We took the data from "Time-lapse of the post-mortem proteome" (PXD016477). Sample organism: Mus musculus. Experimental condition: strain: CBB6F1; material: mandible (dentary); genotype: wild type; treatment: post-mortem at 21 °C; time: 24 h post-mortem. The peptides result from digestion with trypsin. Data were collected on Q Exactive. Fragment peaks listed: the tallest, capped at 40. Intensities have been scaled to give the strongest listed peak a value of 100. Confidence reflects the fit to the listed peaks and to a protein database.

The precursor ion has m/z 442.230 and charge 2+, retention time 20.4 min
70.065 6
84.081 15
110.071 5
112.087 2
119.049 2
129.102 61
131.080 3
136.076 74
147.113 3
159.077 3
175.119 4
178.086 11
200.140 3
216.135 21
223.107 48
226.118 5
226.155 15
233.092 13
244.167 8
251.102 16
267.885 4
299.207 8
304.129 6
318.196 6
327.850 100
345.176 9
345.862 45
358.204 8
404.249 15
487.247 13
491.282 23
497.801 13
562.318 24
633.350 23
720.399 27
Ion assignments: 147.113 (y1 +K), 404.249 (y3 +KE), 491.282 (y4 +S), 562.318 (y5 +A), 633.350 (y6 +A), 251.102 (b2 +YS), 129.102 (y1-18), 233.092 (b2-18), 304.129 (b3-18), 223.107 (a2), 131.080 (int(SA-28)), 159.077 (int(SA)), 216.135 (int(SK)), 345.176 (int(SKE)), 84.081 (K-17 immonium), 136.076 (Y immonium)
Best hit: YSAASKEK
Match probability: 0.99
Lower-ranked matches: none close
Formula: C38H62N10O14; Bond coverage: 5 of 7; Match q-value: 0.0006; Source protein: ATP synthase peripheral stalk subunit OSCP, mitochondrial (Atp5po, Q9DB20); Protein positions: 46-53; Taxon: Mus musculus; Observed mass: 882.445 Da; Residues the ladder does not order: Y1-S2, K6-E7